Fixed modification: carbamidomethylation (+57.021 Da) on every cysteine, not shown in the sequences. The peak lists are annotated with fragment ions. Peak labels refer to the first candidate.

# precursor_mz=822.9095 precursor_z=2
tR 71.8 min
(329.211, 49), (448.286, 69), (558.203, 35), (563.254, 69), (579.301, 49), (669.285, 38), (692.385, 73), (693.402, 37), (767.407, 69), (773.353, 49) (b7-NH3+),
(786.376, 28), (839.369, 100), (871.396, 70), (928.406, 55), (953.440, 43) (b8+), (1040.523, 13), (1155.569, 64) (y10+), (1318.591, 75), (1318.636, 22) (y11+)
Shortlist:
1. NIVYDANYLSFTPK [0.90]
Formula: C77H113N17O23
Error: -9.2 ppm
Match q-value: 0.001
Species: Flavobacterium johnsoniae
Observed mass: 1643.804 Da
Order not fixed by the main ion series: N1-V3, D5-Y8, L9-K14

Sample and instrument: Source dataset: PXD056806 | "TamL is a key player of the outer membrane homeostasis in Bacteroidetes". This one is from Flavobacterium johnsoniae. The sample: medium: CYE medium. Proteins were cut into peptides with trypsin. Mass spectrometer used: timsTOF Pro.